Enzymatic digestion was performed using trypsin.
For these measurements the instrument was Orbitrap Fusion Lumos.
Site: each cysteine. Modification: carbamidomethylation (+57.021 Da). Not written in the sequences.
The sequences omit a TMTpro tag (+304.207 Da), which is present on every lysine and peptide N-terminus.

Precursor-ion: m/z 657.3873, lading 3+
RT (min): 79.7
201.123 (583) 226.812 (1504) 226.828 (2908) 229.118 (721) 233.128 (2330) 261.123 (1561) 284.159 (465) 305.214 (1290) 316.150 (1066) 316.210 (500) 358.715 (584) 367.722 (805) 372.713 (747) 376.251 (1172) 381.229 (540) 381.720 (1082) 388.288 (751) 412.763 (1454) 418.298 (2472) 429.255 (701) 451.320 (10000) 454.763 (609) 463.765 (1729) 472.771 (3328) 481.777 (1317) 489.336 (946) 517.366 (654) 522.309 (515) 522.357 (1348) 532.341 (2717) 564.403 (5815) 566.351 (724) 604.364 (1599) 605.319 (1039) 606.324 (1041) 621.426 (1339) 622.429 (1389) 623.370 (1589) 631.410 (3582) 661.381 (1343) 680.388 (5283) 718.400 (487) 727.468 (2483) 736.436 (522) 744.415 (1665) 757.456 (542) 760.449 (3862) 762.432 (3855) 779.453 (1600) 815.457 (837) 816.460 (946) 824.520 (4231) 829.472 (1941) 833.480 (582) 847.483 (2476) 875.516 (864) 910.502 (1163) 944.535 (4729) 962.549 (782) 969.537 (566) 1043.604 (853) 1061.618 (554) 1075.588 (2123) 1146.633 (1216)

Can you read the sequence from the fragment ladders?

Neutral mass 1969.140 Da (precursor m/z 657.3873, 3+).

Beginning at water plus a proton (19.018), read the y ions from the C-terminus:
y1 451.320: +432.302 = K(+304.21)
y2 564.403: +113.083 = L/I
y3 727.468: +163.065 = Y
y4 824.520: +97.052 = P
The gap from the last y ion to the whole peptide (MH+) is 1145.63, which corresponds to a gap, left open

b series from the N-terminal end, starting value H+ (1.007):
b1 418.298: +417.291 = L/I with the terminal +304.21
b? 532.341: +114.043 = a mass that would fit N, or G + G
b? 631.410: +99.069 = V
b? 760.449: +129.039 = E
b? 847.483: +87.034 = S
b? 1075.588: +228.105 = a gap that could be D + L/I, or E + V, or M + P, or N + N
b? 1146.633: +71.045 = A

What the steps support is L[114.043]VES[228.105]APYLK; they leave the rest open. L stands for leucine or isoleucine, which have the same mass.

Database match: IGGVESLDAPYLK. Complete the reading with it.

Gap 114.043 -> GG (114.043)
Gap 228.105 -> LD (228.111)
The peptide's calculated mass is 1969.138 Da.

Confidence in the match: 0.99
Marked peaks: y1 = 451.320, y2 = 564.403, y4 = 824.520, b5 = 760.449, b4 = 631.410, b3 = 532.341, y3 = 727.468, b6 = 847.483, b1 = 418.298, int. PY-28 = 233.128, b8 = 1075.588, b6-18 = 829.472, int. PY = 261.123, y4^2 = 412.763, cleaved tag = 305.214, b9 = 1146.633, int. VES = 316.150, int. VE = 229.118, int. SL = 201.123
Probably co-isolated: AIDGTLSVMVGGDK (3+), giving b2 = 489.336, b3 = 604.364, y3 = 623.370, b4 = 661.381, y4 = 680.388, b5 = 762.432, y5 = 779.453, b6 = 875.516, y6 = 910.502, b7 = 962.549, b8 = 1061.618